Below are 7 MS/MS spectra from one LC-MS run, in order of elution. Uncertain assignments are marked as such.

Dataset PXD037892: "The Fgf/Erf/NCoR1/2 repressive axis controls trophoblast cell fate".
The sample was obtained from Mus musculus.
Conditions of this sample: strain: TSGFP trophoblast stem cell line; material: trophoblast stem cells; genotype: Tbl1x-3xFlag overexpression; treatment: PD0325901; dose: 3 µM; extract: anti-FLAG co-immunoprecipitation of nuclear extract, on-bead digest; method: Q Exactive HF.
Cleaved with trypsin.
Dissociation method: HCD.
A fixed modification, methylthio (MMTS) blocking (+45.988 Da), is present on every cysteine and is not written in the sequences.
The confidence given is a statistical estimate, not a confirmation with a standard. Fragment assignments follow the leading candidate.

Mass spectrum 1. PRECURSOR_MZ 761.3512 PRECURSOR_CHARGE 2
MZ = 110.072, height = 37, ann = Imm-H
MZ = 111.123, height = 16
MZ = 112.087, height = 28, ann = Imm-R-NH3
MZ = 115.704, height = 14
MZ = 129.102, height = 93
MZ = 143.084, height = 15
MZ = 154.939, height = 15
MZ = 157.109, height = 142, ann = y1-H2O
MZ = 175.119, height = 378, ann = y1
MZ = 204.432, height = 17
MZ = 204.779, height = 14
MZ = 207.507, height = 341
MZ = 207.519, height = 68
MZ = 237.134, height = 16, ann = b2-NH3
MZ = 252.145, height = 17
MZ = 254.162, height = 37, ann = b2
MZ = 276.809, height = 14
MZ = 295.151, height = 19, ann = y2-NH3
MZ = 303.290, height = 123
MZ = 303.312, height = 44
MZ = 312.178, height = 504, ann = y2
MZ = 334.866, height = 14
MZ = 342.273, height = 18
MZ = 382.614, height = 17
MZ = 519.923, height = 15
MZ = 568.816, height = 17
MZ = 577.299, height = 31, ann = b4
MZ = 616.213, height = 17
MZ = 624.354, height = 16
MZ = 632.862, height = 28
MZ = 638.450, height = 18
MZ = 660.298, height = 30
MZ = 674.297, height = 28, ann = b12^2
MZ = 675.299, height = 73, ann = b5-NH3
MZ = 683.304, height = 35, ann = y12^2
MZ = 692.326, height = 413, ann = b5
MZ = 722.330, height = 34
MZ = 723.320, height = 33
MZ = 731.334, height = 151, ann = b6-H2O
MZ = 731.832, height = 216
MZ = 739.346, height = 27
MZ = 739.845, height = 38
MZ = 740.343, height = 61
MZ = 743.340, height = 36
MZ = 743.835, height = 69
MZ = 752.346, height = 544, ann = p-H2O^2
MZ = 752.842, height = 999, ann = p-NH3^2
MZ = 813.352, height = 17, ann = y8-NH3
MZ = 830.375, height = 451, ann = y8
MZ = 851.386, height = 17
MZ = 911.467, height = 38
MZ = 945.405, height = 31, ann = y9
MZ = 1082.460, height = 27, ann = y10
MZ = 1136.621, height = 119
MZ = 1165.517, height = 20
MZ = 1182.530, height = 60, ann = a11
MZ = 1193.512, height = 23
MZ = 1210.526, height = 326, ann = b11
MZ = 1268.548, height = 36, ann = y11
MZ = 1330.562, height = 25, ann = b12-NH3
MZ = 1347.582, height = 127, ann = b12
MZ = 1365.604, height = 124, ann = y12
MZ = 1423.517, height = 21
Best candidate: RPWHDGSGTSEHR (99%)

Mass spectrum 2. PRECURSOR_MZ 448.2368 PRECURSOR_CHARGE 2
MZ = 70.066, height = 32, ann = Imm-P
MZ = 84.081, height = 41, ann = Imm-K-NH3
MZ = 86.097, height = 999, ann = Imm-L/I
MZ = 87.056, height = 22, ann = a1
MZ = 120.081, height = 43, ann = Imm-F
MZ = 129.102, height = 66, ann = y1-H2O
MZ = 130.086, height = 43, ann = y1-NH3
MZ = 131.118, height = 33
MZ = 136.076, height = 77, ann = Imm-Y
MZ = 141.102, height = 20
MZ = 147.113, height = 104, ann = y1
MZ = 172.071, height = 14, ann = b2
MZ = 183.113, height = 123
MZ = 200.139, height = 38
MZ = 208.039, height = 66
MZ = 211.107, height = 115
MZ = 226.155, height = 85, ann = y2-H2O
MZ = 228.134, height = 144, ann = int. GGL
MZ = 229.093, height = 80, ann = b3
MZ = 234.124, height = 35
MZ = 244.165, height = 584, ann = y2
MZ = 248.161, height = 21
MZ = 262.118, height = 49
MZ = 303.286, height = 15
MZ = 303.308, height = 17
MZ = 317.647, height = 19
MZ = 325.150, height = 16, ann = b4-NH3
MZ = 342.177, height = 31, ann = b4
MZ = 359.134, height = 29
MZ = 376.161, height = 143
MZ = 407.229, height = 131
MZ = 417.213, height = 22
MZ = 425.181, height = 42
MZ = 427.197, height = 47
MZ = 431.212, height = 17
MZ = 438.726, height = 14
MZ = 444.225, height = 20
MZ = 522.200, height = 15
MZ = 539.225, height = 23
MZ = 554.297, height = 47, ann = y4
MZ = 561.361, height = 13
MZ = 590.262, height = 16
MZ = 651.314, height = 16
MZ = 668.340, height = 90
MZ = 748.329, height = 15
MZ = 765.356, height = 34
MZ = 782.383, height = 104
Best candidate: NGGLYFPK (65%)

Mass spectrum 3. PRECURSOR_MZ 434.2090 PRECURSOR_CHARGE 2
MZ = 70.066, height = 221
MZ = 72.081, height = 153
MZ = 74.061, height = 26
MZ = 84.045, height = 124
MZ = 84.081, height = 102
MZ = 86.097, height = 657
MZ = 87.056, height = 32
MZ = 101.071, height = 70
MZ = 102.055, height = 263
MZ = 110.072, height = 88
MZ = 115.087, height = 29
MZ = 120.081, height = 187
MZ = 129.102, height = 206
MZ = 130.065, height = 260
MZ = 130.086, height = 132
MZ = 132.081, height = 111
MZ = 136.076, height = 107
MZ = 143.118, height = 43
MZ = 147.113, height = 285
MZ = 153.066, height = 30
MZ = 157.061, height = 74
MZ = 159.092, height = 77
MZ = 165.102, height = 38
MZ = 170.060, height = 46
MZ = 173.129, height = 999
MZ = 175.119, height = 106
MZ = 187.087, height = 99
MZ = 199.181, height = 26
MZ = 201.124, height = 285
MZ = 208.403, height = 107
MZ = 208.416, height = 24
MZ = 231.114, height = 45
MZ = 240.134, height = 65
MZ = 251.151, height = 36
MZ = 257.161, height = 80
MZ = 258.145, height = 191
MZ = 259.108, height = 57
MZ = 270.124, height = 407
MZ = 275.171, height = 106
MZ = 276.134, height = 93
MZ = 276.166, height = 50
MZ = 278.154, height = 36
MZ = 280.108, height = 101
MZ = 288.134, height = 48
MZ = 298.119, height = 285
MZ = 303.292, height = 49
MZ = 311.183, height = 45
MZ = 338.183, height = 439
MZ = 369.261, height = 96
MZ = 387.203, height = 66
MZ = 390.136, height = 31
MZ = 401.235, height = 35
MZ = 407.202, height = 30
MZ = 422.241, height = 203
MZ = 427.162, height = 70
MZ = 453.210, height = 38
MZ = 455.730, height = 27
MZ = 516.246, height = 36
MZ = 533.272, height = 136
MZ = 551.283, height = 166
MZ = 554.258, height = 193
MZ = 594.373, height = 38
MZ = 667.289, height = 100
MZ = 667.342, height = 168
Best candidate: none found

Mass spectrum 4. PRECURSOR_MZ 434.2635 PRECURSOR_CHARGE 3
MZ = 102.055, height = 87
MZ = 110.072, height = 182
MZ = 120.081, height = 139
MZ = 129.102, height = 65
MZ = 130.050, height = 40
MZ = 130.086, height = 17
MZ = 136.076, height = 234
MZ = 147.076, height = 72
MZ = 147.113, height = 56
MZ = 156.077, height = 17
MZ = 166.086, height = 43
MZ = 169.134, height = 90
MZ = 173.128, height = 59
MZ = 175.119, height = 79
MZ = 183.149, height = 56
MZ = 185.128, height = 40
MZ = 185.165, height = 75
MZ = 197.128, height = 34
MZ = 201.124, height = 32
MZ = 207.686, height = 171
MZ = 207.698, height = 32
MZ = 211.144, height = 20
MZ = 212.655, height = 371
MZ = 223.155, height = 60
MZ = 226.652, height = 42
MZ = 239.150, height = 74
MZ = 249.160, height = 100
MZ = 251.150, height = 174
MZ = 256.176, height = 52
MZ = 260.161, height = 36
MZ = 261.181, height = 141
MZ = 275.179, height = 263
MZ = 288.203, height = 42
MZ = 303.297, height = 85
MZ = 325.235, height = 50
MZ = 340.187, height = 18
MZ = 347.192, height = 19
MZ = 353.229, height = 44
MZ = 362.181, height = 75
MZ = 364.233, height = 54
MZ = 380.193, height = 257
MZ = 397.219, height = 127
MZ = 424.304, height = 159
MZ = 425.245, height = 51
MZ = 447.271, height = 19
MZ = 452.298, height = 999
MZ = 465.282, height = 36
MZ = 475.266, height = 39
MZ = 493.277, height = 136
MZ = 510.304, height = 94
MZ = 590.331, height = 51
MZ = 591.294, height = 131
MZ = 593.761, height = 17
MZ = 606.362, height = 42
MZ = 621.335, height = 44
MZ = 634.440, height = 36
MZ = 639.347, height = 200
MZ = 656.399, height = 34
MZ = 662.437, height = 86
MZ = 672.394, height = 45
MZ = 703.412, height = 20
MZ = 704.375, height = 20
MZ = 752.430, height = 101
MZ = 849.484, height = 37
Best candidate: unknown

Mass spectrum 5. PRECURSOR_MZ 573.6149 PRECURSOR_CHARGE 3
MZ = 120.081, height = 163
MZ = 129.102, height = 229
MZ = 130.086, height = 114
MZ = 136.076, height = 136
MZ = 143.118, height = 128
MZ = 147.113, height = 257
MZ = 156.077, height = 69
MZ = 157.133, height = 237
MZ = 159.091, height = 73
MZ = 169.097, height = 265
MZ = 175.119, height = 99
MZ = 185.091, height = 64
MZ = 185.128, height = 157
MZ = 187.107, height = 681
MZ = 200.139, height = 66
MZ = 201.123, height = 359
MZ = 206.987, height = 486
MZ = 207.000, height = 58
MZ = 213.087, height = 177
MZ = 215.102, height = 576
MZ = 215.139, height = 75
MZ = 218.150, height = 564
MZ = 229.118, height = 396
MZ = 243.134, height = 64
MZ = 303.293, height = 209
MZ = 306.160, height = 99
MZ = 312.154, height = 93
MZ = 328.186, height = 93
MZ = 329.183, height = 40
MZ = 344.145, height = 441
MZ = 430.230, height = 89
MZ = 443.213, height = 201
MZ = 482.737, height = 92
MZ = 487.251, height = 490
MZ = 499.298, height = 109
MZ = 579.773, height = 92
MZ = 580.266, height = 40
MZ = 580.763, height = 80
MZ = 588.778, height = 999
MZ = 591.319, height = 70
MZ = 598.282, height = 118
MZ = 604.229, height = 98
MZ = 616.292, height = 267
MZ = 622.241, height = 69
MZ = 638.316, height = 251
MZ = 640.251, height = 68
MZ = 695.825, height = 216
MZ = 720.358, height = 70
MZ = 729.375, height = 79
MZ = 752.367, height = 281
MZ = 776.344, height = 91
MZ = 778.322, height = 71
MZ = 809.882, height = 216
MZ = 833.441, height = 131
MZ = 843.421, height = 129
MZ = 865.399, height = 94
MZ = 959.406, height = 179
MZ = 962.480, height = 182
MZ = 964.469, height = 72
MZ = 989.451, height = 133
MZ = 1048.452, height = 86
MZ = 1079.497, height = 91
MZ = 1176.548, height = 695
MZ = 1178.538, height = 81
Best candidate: no peptide assigned

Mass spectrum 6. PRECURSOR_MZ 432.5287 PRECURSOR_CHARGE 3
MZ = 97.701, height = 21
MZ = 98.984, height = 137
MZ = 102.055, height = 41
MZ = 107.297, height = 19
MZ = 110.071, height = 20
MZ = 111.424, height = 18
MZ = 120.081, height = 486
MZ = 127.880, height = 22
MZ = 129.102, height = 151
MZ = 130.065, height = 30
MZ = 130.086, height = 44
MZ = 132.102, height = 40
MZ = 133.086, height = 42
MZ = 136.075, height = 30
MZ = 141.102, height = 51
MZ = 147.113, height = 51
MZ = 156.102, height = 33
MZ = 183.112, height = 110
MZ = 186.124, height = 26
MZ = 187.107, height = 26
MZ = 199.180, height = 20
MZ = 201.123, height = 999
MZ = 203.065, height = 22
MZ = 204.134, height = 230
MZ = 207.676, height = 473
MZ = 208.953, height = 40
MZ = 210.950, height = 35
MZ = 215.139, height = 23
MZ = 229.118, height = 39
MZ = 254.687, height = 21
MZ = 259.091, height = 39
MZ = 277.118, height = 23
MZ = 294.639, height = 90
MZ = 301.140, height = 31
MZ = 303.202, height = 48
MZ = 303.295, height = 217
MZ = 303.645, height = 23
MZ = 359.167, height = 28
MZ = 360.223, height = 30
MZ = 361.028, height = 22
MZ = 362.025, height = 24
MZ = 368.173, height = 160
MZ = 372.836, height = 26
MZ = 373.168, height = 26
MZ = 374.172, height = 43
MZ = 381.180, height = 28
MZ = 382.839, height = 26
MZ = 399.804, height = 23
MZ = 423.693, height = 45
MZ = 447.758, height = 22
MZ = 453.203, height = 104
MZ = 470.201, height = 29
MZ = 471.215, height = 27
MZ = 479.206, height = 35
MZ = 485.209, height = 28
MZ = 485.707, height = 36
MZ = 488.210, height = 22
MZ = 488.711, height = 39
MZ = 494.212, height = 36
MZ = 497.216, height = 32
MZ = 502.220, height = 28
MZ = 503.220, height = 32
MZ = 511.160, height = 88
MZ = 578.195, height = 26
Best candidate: not identified

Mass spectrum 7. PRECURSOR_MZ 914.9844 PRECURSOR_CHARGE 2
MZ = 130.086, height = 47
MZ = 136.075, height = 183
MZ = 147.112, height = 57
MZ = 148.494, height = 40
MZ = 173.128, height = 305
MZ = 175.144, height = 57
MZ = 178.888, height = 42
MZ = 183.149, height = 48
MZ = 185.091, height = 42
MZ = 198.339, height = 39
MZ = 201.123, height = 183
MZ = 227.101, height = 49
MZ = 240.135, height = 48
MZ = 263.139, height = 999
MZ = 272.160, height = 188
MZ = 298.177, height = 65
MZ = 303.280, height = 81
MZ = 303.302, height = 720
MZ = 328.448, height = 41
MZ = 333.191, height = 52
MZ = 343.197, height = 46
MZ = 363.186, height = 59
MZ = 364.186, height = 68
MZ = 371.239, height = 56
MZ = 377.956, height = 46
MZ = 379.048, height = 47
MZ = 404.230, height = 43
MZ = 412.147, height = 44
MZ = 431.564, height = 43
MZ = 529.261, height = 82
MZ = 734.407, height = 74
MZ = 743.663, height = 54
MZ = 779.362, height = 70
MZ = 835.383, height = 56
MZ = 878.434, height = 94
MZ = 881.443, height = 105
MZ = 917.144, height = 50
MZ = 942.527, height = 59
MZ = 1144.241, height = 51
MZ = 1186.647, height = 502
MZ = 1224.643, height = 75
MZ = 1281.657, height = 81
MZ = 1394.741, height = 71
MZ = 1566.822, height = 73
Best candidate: unidentified